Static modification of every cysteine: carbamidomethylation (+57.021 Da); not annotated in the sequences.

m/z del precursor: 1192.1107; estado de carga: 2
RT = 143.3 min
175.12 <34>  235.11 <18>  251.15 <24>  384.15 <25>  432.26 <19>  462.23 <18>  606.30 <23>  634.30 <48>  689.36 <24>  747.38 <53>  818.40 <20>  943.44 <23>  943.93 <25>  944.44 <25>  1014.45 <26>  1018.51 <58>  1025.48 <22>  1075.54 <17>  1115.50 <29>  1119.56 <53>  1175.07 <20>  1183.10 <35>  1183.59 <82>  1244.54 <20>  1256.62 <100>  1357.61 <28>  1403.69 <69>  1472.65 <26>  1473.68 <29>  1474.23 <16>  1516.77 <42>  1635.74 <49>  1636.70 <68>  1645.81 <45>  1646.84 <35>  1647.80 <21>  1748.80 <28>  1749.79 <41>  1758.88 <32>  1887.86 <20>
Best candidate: YALNYLELFHTSIEQEKER 90%
Modifications: none; Monoisotopic mass: 2382.1856 Da; Precursor error: +8.9 ppm; Matched intensity: 47%; Protein match: E1A-binding protein p400 (EP400, Q96L91); Location: 2165-2183; Organism: Homo sapiens; Measured neutral mass: 2382.207 Da; Stretches of unproven order: Y1-A2, L3-N4, S12-I13, Q15-E16, K17-E18
Peak labels:
m/z 175.12: y1
m/z 235.11: b2
m/z 432.26: y3
m/z 462.23: b4
m/z 689.36: y5
m/z 818.40: y6
m/z 1018.51: y8
m/z 1119.56: y9
m/z 1183.10: precursor-18^2
m/z 1183.59: precursor-17^2
m/z 1256.62: y10
m/z 1403.69: y11
m/z 1516.77: y12
m/z 1645.81: y13
m/z 1758.88: y14

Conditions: The sample is from Homo sapiens. Experimental condition: strain: LoVo. The protease used was trypsin. Fragment ions were generated by HCD.